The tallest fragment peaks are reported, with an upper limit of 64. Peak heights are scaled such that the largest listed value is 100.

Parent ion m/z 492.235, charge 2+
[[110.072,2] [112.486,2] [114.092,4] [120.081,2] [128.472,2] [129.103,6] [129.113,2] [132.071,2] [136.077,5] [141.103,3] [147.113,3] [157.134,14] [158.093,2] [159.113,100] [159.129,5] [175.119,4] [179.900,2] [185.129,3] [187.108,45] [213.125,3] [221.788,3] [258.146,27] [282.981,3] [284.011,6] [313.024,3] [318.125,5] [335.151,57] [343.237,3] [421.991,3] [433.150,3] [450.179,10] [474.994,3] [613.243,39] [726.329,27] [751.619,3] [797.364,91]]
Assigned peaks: y1 at 175.119, y2 at 335.151, y3 at 450.179, y4 at 613.243, y5 at 726.329, y6 at 797.364, b2 at 187.108, b3 at 258.146, y1-NH3 at 158.093, y2-NH3 at 318.125, y3-NH3 at 433.150, a2 at 159.113, AL-CO internal at 157.134, AL internal at 185.129, imm(R) at 129.113, imm(Y) at 136.077
Interpretation: SVALYDC[+57.0215]R
Reliability: 0.99
Bond coverage: 6 of 7
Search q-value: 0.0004
Source protein: Periodic tryptophan protein 1 homolog (PWP1, Q13610)
Taxon: Homo sapiens
Precursor neutral mass: 982.455 Da

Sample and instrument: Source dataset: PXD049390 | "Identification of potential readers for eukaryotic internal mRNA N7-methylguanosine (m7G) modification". Sample origin: Homo sapiens. Cleavage enzyme: trypsin. Instrument for these spectra: Orbitrap Fusion Lumos.